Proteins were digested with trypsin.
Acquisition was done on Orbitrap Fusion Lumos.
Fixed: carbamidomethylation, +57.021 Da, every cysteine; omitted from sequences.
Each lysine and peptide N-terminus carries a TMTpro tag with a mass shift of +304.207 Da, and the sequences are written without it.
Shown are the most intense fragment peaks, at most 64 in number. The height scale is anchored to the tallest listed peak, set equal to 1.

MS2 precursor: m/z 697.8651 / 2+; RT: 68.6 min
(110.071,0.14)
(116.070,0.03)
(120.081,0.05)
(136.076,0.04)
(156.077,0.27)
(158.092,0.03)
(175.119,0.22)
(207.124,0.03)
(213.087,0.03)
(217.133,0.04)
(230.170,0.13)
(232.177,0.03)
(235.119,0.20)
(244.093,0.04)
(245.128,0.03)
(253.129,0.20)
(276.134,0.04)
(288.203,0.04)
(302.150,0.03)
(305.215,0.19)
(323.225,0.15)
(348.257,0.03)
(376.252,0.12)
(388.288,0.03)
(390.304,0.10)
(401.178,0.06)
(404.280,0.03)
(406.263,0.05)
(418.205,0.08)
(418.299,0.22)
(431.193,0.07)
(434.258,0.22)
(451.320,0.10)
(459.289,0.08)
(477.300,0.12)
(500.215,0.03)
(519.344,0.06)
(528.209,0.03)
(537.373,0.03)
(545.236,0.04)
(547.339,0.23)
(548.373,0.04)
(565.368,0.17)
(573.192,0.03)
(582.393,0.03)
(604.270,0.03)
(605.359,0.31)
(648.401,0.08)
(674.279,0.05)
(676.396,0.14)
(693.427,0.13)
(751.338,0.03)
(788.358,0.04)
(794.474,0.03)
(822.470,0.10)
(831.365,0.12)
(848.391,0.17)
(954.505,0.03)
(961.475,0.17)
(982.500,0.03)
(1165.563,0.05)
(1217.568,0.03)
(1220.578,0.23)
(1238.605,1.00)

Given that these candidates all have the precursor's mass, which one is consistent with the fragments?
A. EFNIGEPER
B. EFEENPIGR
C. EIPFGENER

EIPFGENER (C).

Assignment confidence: high, 99%
Labelled peaks: 120.081 is imm F, 158.092 is y1-17, 175.119 is y1, 302.150 is int(PFG), 305.215 is cleaved tag, 401.178 is y3-17, 406.263 is a1, 418.205 is y3, 431.193 is int(PFGE), 434.258 is b1, 519.344 is a2, 545.236 is int(PFGEN), 547.339 is b2, 604.270 is y5, 674.279 is int(PFGENE), 751.338 is y6, 831.365 is y7-17, 848.391 is y7, 961.475 is y8